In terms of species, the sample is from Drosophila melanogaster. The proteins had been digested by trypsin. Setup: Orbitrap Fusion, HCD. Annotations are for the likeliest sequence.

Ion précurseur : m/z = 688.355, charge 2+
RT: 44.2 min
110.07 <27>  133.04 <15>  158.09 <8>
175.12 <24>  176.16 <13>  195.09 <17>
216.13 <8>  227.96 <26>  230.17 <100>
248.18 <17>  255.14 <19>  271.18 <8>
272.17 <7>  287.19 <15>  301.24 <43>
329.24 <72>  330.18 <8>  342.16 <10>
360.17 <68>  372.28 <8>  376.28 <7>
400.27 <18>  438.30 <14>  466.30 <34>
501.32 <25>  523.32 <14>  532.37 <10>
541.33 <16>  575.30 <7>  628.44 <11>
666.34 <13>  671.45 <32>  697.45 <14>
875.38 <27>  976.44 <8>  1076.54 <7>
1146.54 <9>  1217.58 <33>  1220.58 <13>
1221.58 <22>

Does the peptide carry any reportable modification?
Yes. Mods: a TMT 6/10/11-plex tag on the N-terminus, carbamidomethylation on C6 and carbamidomethylation on C8.

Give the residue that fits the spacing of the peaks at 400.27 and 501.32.
Subtraction gives 101.05, which matches the residue mass of threonine (T) (101.05).

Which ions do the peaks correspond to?
175.12: y(1) +R
272.17: y(2) +P
875.38: y(7)
976.44: y(8) +T
287.19: b(1) +(+229.16)-G
400.27: b(2) +L
501.32: b(3) +T
697.45: b(5) +PV
158.09: y(1)-NH3
255.14: y(2)-NH3
372.28: a(2)
133.04: Imm-C(cam)
230.17: whole tag

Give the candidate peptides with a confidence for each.
(+229.16)-GLTPVC(+57.02)SC(+57.02)PR (0.99)

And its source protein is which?
Asperous, isoform A (aspr, Q9W5X1), residues 303 to 312.

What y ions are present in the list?
y1, y2, y7 and y8.